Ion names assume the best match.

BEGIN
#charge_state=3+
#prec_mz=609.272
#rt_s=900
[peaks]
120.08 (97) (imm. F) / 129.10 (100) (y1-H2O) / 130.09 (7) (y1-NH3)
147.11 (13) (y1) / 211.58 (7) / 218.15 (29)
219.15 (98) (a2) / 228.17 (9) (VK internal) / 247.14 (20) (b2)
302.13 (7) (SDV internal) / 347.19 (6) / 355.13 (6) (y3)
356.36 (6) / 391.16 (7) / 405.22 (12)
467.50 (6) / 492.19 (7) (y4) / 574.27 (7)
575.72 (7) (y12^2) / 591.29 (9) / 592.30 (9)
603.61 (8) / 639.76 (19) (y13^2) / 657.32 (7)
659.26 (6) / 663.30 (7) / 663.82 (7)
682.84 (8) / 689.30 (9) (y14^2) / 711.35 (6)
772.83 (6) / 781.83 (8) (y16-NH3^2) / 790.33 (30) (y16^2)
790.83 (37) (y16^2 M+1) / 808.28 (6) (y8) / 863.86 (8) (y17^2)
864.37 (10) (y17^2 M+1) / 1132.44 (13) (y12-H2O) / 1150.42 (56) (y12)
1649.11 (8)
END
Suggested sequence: VFSDVKPGTSSGGDHGC(+47.98)K (85%)
Elemental formula: C74H116N22O30S | Calculated monoisotopic mass: 1824.7948 Da | Explained intensity: 78% | Bonds covered: 9 of 17 | Organism: Caenorhabditis elegans | Precursor neutral mass: 1824.794 Da | Stretches of unproven order: S3-D4, P7-S10, S11-D14, G16-C17

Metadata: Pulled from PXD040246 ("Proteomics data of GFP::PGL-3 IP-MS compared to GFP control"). The sample was taken from Caenorhabditis elegans. Experimental condition: material: embryos; treatment: heat stress (26 °C); extract: GFP-Trap immunoprecipitation. The digestion used trypsin. How were the spectra acquired? On Orbitrap Exploris 480, using HCD.